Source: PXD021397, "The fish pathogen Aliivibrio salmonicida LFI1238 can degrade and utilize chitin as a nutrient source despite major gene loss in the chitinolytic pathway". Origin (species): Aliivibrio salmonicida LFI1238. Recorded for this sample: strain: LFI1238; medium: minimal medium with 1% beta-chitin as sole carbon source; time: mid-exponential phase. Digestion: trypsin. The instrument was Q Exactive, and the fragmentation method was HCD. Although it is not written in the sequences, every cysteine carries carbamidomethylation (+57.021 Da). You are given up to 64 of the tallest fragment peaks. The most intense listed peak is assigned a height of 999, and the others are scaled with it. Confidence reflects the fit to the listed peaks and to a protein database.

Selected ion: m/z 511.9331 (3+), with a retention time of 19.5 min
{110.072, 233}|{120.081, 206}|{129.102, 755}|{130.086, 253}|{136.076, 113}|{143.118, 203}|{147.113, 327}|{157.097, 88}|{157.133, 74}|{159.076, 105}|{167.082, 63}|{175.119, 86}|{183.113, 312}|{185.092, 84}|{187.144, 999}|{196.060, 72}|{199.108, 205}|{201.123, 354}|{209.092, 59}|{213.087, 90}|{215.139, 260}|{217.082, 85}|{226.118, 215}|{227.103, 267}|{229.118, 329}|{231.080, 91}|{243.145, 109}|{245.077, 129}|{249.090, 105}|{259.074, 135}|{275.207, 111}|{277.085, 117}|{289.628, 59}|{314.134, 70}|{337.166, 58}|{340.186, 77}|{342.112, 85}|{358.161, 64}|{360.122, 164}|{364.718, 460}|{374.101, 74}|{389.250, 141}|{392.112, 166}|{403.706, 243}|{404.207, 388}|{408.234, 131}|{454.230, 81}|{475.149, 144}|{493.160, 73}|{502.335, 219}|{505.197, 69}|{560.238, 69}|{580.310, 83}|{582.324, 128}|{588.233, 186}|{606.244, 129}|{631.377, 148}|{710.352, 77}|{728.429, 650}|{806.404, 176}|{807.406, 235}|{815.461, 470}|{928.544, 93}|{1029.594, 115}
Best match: LDEM[Oxidation]TLSPELNKK
ID confidence: very high, 99%
Theoretical neutral mass: 1532.7756 Da | Precursor error: +1.2 ppm | Matched intensity: 48% | Cleavages seen: 11 of 12 | Protein match: Z-ring associated protein G (VSAL_I2666, B6ELY7) | Location: 99-111 | Observed mass: 1532.777 Da | Residues the ladder does not order: L1-D2
Fragment assignments: 129.102: y1-H2O; 728.429: y6; 815.461: y7; 364.718: y6++; 201.123: a2; 229.118: b2; 147.113: y1; 130.086: y1-NH3; 502.335: y4; 588.233: b5-H2O; 392.112: int(DEM[Oxidation]); 631.377: y5; 389.250: y3; 408.234: y7++; 606.244: b5; 582.324: int(PELNK); 1029.594: y9; 275.207: y2; 928.544: y8; 580.310: y10-NH3++; 454.230: int(PELN); 340.186: int(PEL); 374.101: int(DEM[Oxidation]-H2O); 493.160: int(DEM[Oxidation]T); 314.134: int(SPE); 505.197: b4; 358.161: b3